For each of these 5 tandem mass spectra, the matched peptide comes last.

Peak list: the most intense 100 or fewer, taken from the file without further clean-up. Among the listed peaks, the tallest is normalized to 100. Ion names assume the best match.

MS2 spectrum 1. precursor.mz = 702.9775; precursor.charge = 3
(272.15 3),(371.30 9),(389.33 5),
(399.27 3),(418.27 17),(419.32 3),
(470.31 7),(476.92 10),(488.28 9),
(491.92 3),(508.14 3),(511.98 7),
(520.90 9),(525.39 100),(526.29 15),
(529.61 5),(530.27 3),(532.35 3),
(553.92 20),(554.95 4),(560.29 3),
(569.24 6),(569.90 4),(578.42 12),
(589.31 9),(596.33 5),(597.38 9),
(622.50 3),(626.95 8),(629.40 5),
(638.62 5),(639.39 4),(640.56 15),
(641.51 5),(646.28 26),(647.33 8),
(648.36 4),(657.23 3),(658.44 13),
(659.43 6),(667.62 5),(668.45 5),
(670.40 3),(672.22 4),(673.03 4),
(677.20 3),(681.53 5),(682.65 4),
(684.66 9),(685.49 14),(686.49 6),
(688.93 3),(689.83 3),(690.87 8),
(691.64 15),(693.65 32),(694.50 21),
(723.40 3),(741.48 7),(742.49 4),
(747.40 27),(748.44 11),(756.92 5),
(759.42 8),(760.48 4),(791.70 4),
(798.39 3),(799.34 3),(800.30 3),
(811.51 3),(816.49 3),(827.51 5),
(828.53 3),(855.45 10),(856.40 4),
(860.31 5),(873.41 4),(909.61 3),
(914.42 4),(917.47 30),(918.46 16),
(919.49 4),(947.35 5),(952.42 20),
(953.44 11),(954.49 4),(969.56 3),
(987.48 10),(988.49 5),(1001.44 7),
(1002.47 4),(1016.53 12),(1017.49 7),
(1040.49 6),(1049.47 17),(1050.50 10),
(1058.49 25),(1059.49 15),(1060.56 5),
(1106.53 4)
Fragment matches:
508.14 → y4
855.45 → y7 +PYS
952.42 → y8 +P
476.92 → y8++
1049.47 → y9 +P
525.39 → y9++
1106.53 → y10 +G
553.92 → y10++
597.38 → y11++ +S
827.51 → b8
914.42 → b9 +S
1001.44 → b10 +S
1058.49 → b11 +G
578.42 → b12++ +P
520.90 → b11-H2O++
828.53 → b8 isotope
856.40 → y7 isotope
953.44 → y8 isotope
1002.47 → b10 isotope
1050.50 → y9 isotope
1059.49 → b11 isotope
Sequence: LAGHTDTMSSGPPPYSSMDR [90%]
Elemental formula: C87H135N25O32S2
Precursor error: -1.9 ppm
Residues whose order the peaks leave open: L1-M8, P14-S16, S17-R20

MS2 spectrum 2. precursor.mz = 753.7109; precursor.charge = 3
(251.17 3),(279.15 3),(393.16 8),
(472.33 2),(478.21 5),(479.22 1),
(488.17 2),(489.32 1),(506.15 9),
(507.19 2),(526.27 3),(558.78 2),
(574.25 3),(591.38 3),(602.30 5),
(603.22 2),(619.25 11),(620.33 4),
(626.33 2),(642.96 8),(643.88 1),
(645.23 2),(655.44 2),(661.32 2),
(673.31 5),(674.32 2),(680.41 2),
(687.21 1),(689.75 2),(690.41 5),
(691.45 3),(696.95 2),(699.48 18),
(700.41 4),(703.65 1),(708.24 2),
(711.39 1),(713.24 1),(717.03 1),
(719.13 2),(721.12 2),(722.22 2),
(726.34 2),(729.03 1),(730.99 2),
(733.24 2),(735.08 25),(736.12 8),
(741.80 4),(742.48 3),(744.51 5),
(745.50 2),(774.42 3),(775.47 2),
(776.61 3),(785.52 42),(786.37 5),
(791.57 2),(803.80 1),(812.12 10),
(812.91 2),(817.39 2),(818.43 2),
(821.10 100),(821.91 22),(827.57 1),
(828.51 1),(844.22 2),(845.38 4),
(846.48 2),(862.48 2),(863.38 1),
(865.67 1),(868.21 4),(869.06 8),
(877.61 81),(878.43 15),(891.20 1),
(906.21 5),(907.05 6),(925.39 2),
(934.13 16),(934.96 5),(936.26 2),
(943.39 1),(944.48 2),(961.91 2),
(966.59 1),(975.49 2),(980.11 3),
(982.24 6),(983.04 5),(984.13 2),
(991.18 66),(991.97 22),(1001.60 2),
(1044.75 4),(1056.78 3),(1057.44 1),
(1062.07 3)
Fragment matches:
526.27 → y4
642.96 → y11++
699.48 → y12++ +I
735.08 → y13++ +A
785.52 → y14++ +T
821.10 → y15++ +A
877.61 → y16++ +L
934.13 → y17++ +L
991.18 → y18++ +N
279.15 → b2 +FM
393.16 → b3 +N
506.15 → b4 +L
619.25 → b5 +L
862.48 → b8 +ATA
812.12 → y15-H2O++
673.31 → b6-NH3
845.38 → b8-NH3
251.17 → a2
507.19 → b4 isotope
620.33 → b5 isotope
674.32 → b6-NH3 isotope
846.48 → b8-NH3 isotope
863.38 → b8 isotope
Sequence: FMNLLATAINNLSSNEQNHK [99%]
Elemental formula: C96H155N29O32S
Precursor error: -0.2 ppm
Residues whose order the peaks leave open: F1-M2, N10-E16, Q17-K20

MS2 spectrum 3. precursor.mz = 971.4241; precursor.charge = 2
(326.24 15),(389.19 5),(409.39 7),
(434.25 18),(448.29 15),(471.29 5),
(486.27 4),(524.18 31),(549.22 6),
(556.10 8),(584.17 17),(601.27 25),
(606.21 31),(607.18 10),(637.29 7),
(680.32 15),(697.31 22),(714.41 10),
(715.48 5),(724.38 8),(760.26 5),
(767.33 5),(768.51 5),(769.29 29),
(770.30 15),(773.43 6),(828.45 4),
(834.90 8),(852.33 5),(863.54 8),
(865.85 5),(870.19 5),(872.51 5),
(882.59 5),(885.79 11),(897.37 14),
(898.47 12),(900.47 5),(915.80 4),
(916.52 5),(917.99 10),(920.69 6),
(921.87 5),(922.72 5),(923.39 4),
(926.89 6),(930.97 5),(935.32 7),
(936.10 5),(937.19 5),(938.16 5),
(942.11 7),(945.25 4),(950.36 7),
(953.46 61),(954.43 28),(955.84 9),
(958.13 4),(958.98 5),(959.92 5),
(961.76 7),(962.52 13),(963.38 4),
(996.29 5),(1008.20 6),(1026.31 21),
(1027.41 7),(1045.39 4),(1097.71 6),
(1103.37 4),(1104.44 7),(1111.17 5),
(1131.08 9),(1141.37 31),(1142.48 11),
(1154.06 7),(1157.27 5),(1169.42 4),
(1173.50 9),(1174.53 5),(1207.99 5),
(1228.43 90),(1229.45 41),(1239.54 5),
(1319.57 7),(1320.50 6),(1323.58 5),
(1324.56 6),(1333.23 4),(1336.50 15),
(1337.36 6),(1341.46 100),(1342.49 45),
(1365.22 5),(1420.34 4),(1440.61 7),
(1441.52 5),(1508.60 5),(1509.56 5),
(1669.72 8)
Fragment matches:
434.25 → y3 +C[+57.0215]VR
549.22 → y4 +D
606.21 → y5 +G
769.29 → y6 +Y
897.37 → y7 +Q
1026.31 → y8 +E
1141.37 → y9 +D
1228.43 → y10 +S
1341.46 → y11 +L
1440.61 → y12 +V
834.90 → y14++ +NN
601.27 → b5
714.41 → b6 +L
1045.39 → b9 +SDE
1173.50 → b10 +Q
1336.50 → b11 +Y
1508.60 → b13 +GD
1323.58 → y11-H2O
1324.56 → y11-NH3
584.17 → b5-NH3
697.31 → b6-NH3
1319.57 → b11-NH3
773.43 → a7
962.52 → precursor-H2O++
607.18 → y5 isotope
715.48 → b6 isotope
770.30 → y6 isotope
1142.48 → y9 isotope
1174.53 → b10 isotope
1229.45 → y10 isotope
1320.50 → b11-NH3 isotope
1337.36 → b11 isotope
1342.49 → y11 isotope
1441.52 → y12 isotope
1509.56 → b13 isotope
Sequence: LC[+57.0215]NNVLSDEQYGDC[+57.0215]VR [99%]
Elemental formula: C78H124N24O30S2
Precursor error: -1.0 ppm
Residues whose order the peaks leave open: L1-C2, C14-R16

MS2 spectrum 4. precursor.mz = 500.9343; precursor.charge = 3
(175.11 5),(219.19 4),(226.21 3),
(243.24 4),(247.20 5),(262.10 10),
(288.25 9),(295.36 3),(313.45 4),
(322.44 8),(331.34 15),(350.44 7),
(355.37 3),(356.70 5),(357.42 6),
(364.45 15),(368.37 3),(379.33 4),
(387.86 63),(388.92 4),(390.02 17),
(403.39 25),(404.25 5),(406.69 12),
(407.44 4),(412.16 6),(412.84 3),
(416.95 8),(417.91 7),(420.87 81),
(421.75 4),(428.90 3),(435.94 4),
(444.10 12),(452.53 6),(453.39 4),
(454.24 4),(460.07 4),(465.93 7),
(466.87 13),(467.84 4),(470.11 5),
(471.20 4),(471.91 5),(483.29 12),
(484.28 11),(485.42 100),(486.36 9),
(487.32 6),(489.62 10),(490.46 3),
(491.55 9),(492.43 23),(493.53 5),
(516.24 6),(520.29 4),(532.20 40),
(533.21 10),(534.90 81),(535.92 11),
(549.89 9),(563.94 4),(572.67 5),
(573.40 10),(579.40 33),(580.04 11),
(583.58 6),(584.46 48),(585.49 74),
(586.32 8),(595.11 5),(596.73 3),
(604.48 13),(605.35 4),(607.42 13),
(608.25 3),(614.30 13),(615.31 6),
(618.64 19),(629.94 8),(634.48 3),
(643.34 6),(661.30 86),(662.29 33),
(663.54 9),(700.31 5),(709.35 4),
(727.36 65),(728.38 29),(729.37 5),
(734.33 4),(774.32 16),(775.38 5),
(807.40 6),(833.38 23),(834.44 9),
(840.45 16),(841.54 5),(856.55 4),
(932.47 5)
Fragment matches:
175.11 → y1 +R
288.25 → y2 +L
532.20 → y4 +ED
661.30 → y5 +E
331.34 → y5++
774.32 → y6 +I
387.86 → y6++
444.10 → y7++ +I
573.40 → y9++ +EE
629.94 → y10++ +I
614.30 → b5
727.36 → b6 +I
364.45 → b6++
840.45 → b7 +I
420.87 → b7++
485.42 → b8++ +E
549.89 → b9++ +E
607.42 → b10++ +D
533.21 → y4 isotope
615.31 → b5 isotope
662.29 → y5 isotope
728.38 → b6 isotope
775.38 → y6 isotope
841.54 → b7 isotope
Sequence: NKIEEIIEEDLR [99%]
Elemental formula: C64H109N17O24
Precursor error: -1.4 ppm
Residues whose order the peaks leave open: N1-K2

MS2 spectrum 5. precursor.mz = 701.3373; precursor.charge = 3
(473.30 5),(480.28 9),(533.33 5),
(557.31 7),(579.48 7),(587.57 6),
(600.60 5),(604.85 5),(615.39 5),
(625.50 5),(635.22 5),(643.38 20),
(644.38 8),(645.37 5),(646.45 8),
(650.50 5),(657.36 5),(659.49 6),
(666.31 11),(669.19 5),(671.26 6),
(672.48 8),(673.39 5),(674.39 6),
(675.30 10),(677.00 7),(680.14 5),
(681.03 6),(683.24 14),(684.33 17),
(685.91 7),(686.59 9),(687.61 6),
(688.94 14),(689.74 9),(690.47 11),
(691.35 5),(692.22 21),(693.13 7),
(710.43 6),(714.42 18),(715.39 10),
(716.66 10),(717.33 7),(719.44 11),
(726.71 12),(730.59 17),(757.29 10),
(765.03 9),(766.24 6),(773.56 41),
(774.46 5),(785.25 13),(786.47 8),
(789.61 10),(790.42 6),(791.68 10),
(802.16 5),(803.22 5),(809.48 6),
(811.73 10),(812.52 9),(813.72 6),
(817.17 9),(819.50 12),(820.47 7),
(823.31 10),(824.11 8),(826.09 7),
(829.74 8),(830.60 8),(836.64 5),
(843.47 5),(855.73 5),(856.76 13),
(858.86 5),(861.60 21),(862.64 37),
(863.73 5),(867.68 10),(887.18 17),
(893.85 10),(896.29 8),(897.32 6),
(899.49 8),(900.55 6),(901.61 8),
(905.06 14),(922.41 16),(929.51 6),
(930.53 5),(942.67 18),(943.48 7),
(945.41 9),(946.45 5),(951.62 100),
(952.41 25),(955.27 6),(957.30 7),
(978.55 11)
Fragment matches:
480.28 → y3 +WFK
643.38 → y4 +Y
714.42 → y5 +A
785.25 → y6 +A
945.41 → y7 +C[+57.0215]
773.56 → y12++
887.18 → y14++ +NI
951.62 → y15++ +E
557.31 → b5
730.59 → b13++
905.06 → b15++ +YW
978.55 → b16++ +F
644.38 → y4 isotope
715.39 → y5 isotope
946.45 → y7 isotope
Sequence: TVENILKDEDC[+57.0215]AAYWFK [99%]
Elemental formula: C95H140N22O30S
Precursor error: +3.5 ppm
Residues whose order the peaks leave open: T1-V2, N4-I5, L6-D10

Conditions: The sample was prepared from Magallana gigas. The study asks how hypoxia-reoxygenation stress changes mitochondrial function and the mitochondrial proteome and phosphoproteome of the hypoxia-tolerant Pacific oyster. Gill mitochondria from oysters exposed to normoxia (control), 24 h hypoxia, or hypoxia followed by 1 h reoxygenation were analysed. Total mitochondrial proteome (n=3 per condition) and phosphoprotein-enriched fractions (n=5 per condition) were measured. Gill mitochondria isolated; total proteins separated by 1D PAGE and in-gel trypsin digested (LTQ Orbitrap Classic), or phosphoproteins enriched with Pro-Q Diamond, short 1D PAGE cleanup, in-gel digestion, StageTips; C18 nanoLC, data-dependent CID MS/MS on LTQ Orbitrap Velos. Proteolysis was carried out with trypsin. The fragment scans are low resolution (about ±0.5 m/z).